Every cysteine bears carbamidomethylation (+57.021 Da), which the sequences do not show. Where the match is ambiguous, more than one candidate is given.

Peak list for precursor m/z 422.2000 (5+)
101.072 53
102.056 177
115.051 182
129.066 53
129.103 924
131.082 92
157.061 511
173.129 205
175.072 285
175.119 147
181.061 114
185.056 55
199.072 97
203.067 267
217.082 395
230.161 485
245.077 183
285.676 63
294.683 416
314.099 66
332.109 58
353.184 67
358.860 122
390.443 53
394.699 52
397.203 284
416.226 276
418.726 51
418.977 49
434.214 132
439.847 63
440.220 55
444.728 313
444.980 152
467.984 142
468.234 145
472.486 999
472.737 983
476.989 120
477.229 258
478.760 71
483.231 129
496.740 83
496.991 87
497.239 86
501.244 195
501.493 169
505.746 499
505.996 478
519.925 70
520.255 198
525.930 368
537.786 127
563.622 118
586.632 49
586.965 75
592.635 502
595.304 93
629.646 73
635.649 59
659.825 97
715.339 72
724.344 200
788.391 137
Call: SDESIKEEDKDQDEKRR
Certainty: 90%
Close rivals: none
Modifications: none; Calculated mass: 2105.9825 Da; Backbone bonds with an ion: 12 of 16; Protein: DNA (cytosine-5)-methyltransferase 1 (DNMT1, P26358); Protein's organism: Homo sapiens; Measured neutral mass: 2105.964 Da
Identified fragments: 175.119 is y(1) | 230.161 is y(3)^2+ | 294.683 is y(4)^2+ | 416.226 is y(6)^2+ | 537.786 is y(8)^2+ | 358.860 is y(8)^3+ | 595.304 is y(9)^2+ | 397.203 is y(9)^3+ | 659.825 is y(10)^2+ | 440.220 is y(10)^3+ | 724.344 is y(11)^2+ | 483.231 is y(11)^3+ | 788.391 is y(12)^2+ | 525.930 is y(12)^3+ | 563.622 is y(13)^3+ | 592.635 is y(14)^3+ | 635.649 is y(15)^3+ | 203.067 is b(2) | 332.109 is b(3) | 285.676 is y(4)-H2O^2+ | 715.339 is y(11)-H2O^2+ | 185.056 is b(2)-H2O | 314.099 is b(3)-H2O | 175.072 is a(2) | 101.072 is imm. Q | 102.056 is imm. E

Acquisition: The biological material was derived from Homo sapiens. Recorded for this sample: strain: K562; material: cytoplasmic fraction; extract: total protein; method: nanoLC-MS/MS Q Exactive Plus, data-dependent. Protease: trypsin. Which fragmentation method? HCD.